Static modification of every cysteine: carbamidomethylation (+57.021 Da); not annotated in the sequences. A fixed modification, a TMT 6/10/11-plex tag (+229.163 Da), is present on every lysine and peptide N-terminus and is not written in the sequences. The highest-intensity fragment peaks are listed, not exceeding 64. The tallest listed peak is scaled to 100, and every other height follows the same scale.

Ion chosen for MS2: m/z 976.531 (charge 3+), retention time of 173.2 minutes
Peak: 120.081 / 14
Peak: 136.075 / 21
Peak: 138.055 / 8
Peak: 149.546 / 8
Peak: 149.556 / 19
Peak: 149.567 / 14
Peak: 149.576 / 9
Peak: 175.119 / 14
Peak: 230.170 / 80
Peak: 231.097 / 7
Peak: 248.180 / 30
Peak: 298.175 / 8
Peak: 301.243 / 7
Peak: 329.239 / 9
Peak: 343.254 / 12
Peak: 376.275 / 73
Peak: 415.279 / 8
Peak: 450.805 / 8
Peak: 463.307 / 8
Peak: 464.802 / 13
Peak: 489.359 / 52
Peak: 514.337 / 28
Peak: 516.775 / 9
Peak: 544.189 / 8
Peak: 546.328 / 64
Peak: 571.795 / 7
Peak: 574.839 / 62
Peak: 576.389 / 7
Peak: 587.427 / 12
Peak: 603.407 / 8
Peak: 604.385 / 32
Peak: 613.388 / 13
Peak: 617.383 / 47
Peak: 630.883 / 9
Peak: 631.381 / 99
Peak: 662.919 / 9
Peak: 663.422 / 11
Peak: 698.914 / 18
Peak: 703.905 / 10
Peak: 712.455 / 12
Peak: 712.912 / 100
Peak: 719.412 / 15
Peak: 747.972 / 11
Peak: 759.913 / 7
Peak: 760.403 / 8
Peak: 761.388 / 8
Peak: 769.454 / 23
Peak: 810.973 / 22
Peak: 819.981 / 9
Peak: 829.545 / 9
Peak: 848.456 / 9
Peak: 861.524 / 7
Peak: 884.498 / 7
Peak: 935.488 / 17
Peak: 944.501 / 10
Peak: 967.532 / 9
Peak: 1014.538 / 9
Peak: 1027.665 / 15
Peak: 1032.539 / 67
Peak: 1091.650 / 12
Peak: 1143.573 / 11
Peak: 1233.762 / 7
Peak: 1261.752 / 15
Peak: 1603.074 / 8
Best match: KLEFDGLYITEQPSEDDIK
Est. probability: 0.99
Alternative assignments: none
Molecular formula: C124[13C]12H214N25[15N]3O42 | Monoisotopic mass: 2926.5784 Da | Bond coverage: 16 of 18 | Stretches of unproven order: L2-E3, F4-D5
Peak assignments:
ion	m/z
imm F	120.081
imm Y	136.075
whole tag	230.170
internal TE	231.097
y1	376.275
b3++	415.279
y2	489.359
y7++	516.775
internal PSEDD	544.189
b5++	546.328
y8-H2O++	571.795
b6++	574.839
b1	587.427
y3	604.385
b7++	631.381
b8-H2O++	703.905
b8++	712.912
y4	719.412
b9++	769.454
b10-H2O++	810.973
b10++	819.981
y5	848.456
b11++	884.498
y6	935.488
y7-H2O	1014.538
y7	1032.539
b5	1091.650
y8-NH3	1143.573
a7	1233.762
b7	1261.752

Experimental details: Origin (species): Sus scrofa domesticus. Protein cleavage by trypsin. Mass spectrometer Orbitrap Fusion, fragmentation HCD.